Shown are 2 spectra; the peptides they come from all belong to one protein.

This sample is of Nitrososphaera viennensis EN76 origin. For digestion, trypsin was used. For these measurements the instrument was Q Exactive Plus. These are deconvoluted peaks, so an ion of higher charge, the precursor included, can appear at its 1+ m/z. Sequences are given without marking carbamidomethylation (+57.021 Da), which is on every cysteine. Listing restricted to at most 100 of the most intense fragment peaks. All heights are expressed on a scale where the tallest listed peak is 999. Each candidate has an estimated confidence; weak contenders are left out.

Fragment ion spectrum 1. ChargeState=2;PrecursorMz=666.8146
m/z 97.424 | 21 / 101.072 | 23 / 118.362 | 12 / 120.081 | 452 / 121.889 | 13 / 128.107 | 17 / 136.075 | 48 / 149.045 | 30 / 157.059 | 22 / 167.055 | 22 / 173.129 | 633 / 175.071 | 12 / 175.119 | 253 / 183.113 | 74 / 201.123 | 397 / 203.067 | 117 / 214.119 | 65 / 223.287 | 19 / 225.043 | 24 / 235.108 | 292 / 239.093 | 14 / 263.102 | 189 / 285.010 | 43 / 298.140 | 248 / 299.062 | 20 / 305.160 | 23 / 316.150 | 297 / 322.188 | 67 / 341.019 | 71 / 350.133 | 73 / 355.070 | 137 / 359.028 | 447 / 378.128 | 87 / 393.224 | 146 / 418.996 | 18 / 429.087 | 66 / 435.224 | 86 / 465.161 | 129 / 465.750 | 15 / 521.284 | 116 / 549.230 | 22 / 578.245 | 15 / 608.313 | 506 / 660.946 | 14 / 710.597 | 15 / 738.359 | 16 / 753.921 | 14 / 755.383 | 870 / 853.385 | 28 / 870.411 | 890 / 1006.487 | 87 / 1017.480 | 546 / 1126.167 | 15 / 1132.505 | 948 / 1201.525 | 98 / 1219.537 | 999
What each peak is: 175.119 is y1 | 322.188 is y2 | 393.224 is y3 | 521.284 is y4 | 608.313 is y5 | 755.383 is y6 | 870.411 is y7 | 1017.480 is y8 | 1132.505 is y9 | 1219.537 is y10 | 201.123 is b2 | 316.150 is b3 | 578.245 is b5 | 305.160 is y2-NH3 | 738.359 is y6-NH3 | 853.385 is y7-NH3 | 1201.525 is y10-H2O | 183.113 is b2-H2O | 298.140 is b3-H2O | 173.129 is a2 | 175.071 is int SD-CO | 203.067 is int SD | 235.108 is int FS | 263.102 is int DF | 350.133 is int SDF | 378.128 is int DFD | 465.161 is int SDFD | 101.072 is immonium Q | 120.081 is immonium F
Plausible peptides:
#1 ISDFDFSQAFR [very high]

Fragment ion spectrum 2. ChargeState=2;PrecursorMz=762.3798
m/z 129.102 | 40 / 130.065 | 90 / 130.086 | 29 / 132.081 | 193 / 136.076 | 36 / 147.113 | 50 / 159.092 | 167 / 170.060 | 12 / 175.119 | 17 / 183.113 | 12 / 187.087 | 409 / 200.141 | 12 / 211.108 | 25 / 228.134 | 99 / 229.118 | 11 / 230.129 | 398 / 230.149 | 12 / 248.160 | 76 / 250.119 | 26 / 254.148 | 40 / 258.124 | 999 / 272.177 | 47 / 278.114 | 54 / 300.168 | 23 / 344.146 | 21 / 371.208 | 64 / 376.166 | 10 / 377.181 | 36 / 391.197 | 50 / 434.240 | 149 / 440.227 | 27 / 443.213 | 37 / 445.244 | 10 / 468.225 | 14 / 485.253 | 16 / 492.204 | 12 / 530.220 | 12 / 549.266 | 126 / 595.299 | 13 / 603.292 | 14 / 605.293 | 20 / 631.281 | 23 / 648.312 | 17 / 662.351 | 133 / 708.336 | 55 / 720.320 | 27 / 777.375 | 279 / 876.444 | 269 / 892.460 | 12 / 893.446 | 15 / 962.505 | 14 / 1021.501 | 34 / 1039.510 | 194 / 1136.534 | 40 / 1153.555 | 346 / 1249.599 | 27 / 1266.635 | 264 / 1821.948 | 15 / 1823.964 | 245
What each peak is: 147.113 is y1 | 248.160 is y2 | 434.240 is y3 | 549.266 is y4 | 662.351 is y5 | 777.375 is y6 | 876.444 is y7 | 1039.510 is y8 | 1153.555 is y9 | 1266.635 is y10 | 258.124 is b2 | 371.208 is b3 | 485.253 is b4 | 648.312 is b5 | 129.102 is y1-H2O | 130.086 is y1-NH3 | 230.149 is y2-H2O | 1021.501 is y8-H2O | 1136.534 is y9-NH3 | 1249.599 is y10-NH3 | 468.225 is b4-NH3 | 230.129 is a2 | 200.141 is int LN-CO | 228.134 is int LN | 229.118 is int DL | 250.119 is int NY-CO | 272.177 is int WL-CO | 278.114 is int NY | 300.168 is int WL | 344.146 is int DLD | 377.181 is int NYV | 391.197 is int LNY | 443.213 is int VDLD | 136.076 is immonium Y | 159.092 is immonium W
Plausible peptides:
#1 AWLNYVDLDWTK [very high]

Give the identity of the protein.
DNA topoisomerase 1 (topoI, A0A060HQD6).

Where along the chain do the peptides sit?
ISDFDFSQAFR (94-104), AWLNYVDLDWTK (524-535).

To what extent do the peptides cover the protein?
23 of 561 amino acid residues (4%).